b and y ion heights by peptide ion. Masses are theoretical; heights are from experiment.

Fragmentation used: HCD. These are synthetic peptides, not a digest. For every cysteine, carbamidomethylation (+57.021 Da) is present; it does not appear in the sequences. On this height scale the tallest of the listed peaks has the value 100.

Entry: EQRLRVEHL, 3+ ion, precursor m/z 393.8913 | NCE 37
132.102 ... 57 "y1"
269.161 ... 26 "y2"
327.190 ... 12 "y5(2+)"
342.201 ... 70 "b5(2+)"
383.732 ... 6 "y6(2+)"
391.735 ... 41 "b6(2+)"
414.210 ... 10 "b3"
456.257 ... 100 "b7(2+)"
524.786 ... 6 "b8(2+)"
527.294 ... 7 "b4"
766.457 ... 8 "y6"
782.463 ... 6 "b6"
911.506 ... 12 "b7"

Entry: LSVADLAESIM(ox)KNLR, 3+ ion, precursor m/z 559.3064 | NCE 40
175.119 ... 20 "y1"
201.123 ... 100 "b2"
288.203 ... 11 "y2"
300.192 ... 5 "b3"
339.192 ... 4 "y5(2+)"
371.229 ... 6 "b4"
395.734 ... 4 "y6(2+)"
402.246 ... 23 "y3"
439.250 ... 19 "y7(2+)"
486.256 ... 5 "b5"
503.771 ... 13 "y8(2+)"
530.341 ... 26 "y4"
539.290 ... 36 "y9(2+)"
595.832 ... 24 "y10(2+)"
653.345 ... 19 "y11(2+)"
677.376 ... 23 "y5"
688.864 ... 28 "y12(2+)"
738.398 ... 7 "y13(2+)"
781.914 ... 8 "y14(2+)"
790.460 ... 12 "y6"
877.492 ... 36 "y7"
1006.535 ... 32 "y8"
1077.572 ... 29 "y9"
1190.656 ... 5 "y10"
1305.683 ... 5 "y11"
1376.720 ... 3 "y12"

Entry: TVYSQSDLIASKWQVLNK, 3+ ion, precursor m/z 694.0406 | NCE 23
201.123 ... 22 "b2"
261.156 ... 1 "y2"
364.187 ... 3 "b3"
707.906 ... 1 "y12(2+)"
751.422 ... 6 "y13(2+)"
815.452 ... 6 "y14(2+)"
858.968 ... 21 "y15(2+)"
940.499 ... 100 "y16(2+)"
1002.573 ... 1 "y8"
1073.610 ... 2 "y9"

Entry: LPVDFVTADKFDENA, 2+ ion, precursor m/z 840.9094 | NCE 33
204.098 ... 20 "y2"
211.144 ... 100 "b2"
310.213 ... 24 "b3"
333.140 ... 4 "y3"
425.239 ... 63 "b4"
572.308 ... 31 "b5"
595.236 ... 5 "y5"
671.376 ... 28 "b6"
674.843 ... 9 "b12(2+)"
723.331 ... 27 "y6"
739.364 ... 6 "b13(2+)"
772.424 ... 6 "b7"
784.367 ... 16 "y14(2+)"
796.386 ... 3 "b14(2+)"
838.358 ... 28 "y7"
843.461 ... 4 "b8"
909.395 ... 28 "y8"
958.488 ... 18 "b9"
1010.443 ... 75 "y9"
1086.583 ... 4 "b10"
1109.511 ... 34 "y10"
1233.651 ... 2 "b11"
1256.579 ... 18 "y11"
1348.678 ... 5 "b12"
1371.606 ... 32 "y12"
1470.675 ... 14 "y13"
1477.721 ... 4 "b13"
1567.728 ... 2 "y14"

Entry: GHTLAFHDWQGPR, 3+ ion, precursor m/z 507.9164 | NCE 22
195.088 ... 34 "b2"
296.135 ... 6 "b3"
329.193 ... 5 "y3"
382.696 ... 9 "b7(2+)"
440.209 ... 9 "b8(2+)"
448.212 ... 9 "y7(2+)"
457.252 ... 6 "y4"
480.257 ... 2 "b5"
521.746 ... 6 "y8(2+)"
533.249 ... 3 "b9(2+)"
557.265 ... 10 "y9(2+)"
597.278 ... 3 "b10(2+)"
613.807 ... 26 "y10(2+)"
627.325 ... 4 "b6"
643.331 ... 12 "y5"
664.331 ... 100 "y11(2+)"
758.358 ... 17 "y6"
895.417 ... 3 "y7"

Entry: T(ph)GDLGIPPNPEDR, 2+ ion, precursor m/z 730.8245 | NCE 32
175.119 ... 5 "y1"
239.043 ... 2 "b2"
290.146 ... 1 "y2"
354.070 ... 8 "b3"
412.698 ... 12 "y7(2+)"
516.241 ... 4 "y4"
524.175 ... 10 "b5"
630.284 ... 1 "y5"
637.259 ... 2 "b6"
727.337 ... 3 "y6"
824.390 ... 100 "y7"
937.474 ... 5 "y8"
994.495 ... 10 "y9"
1107.579 ... 3 "y10"

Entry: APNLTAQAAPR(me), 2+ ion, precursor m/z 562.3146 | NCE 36
169.097 ... 15 "b2"
189.135 ... 9 "y1"
283.140 ... 24 "b3"
286.187 ... 14 "y2"
357.224 ... 11 "y3"
396.224 ... 9 "b4"
428.262 ... 25 "y4"
497.272 ... 4 "b5"
526.796 ... 6 "y10(2+)"
556.320 ... 31 "y5"
568.309 ... 2 "b6"
627.357 ... 66 "y6"
696.367 ... 1 "b7"
728.405 ... 100 "y7"
767.405 ... 1 "b8"
841.489 ... 39 "y8"
955.532 ... 45 "y9"
1052.585 ... 2 "y10"

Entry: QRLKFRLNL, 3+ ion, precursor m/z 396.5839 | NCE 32
132.102 ... 26 "y1"
246.145 ... 3 "y2"
285.167 ... 19 "b2"
337.211 ... 1 "b5(2+)"
359.229 ... 7 "y3"
415.261 ... 34 "b6(2+)"
471.803 ... 15 "b7(2+)"
515.330 ... 34 "y4"
526.346 ... 12 "b4"
528.825 ... 100 "b8(2+)"
662.398 ... 43 "y5"
673.414 ... 4 "b5"
790.493 ... 5 "y6"
903.577 ... 2 "y7"

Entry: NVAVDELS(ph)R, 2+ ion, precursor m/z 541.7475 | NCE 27
175.119 ... 5 "y1"
214.119 ... 74 "b2"
285.156 ... 37 "b3"
342.117 ... 2 "y2"
384.224 ... 6 "b4"
399.673 ... 1 "y6(2+)"
435.192 ... 1 "y7(2+)"
484.726 ... 3 "y8(2+)"
584.244 ... 4 "y4"
699.271 ... 25 "y5"
798.339 ... 30 "y6"
869.376 ... 100 "y7"

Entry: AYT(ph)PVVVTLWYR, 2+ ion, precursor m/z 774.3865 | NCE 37
175.119 ... 10 "y1"
235.108 ... 14 "b2"
338.182 ... 6 "y2"
416.122 ... 14 "b3"
524.262 ... 13 "y3"
566.829 ... 2 "y9(2+)"
612.243 ... 2 "b5"
637.346 ... 12 "y4"
738.393 ... 41 "y5"
837.462 ... 65 "y6"
936.530 ... 100 "y7"
1035.599 ... 29 "y8"
1132.651 ... 82 "y9"

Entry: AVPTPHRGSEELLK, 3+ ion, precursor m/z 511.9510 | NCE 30
147.113 ... 10 "y1"
171.113 ... 32 "b2"
260.197 ... 5 "y2"
373.281 ... 3 "y3"
534.793 ... 3 "y9(2+)"
583.320 ... 100 "y10(2+)"
633.844 ... 17 "y11(2+)"
682.370 ... 96 "y12(2+)"
1165.632 ... 3 "y10"

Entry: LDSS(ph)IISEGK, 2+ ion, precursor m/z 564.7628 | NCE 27
147.113 ... 55 "y1"
204.134 ... 38 "y2"
229.118 ... 81 "b2"
333.177 ... 14 "y3"
420.209 ... 96 "y4"
533.293 ... 100 "y5"
646.377 ... 17 "y6"
813.375 ... 23 "y7"
900.407 ... 55 "y8"
1015.434 ... 69 "y9"

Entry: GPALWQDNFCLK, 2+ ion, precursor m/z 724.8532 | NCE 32
147.113 ... 30 "y1"
155.081 ... 47 "b2"
226.119 ... 100 "b3"
260.197 ... 16 "y2"
339.203 ... 14 "b4"
420.228 ... 21 "y3"
525.282 ... 11 "b5"
555.755 ... 4 "y8(2+)"
567.296 ... 14 "y4"
681.339 ... 23 "y5"
796.366 ... 34 "y6"
924.424 ... 39 "y7"
1110.504 ... 80 "y8"
1223.588 ... 21 "y9"
1294.625 ... 8 "y10"